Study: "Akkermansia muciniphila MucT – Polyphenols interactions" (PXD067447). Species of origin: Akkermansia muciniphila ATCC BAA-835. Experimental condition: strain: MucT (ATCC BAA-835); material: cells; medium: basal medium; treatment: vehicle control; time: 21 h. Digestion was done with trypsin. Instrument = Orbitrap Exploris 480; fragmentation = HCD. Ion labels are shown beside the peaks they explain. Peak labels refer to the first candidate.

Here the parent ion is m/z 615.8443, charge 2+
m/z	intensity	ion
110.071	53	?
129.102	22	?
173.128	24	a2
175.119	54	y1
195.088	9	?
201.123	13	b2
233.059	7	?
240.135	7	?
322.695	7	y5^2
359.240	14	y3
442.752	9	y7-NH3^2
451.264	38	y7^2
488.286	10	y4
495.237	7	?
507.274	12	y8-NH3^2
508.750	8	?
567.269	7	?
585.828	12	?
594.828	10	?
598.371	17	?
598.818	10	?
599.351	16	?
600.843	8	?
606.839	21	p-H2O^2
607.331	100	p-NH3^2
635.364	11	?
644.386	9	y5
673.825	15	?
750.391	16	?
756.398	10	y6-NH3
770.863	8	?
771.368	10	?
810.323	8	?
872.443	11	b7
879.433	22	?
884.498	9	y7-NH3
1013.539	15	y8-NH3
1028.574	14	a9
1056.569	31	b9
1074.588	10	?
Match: SLEKEREALR, probability 0.99
Modified residues: none
Elemental formula: C51H91N17O18
Theoretical neutral mass: 1229.6728 Da
Explained intensity: 58%
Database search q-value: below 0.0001
From protein: Uncharacterized protein (Amuc_1473, B2UL22)
Species: Akkermansia muciniphila
Precursor neutral mass: 1229.674 Da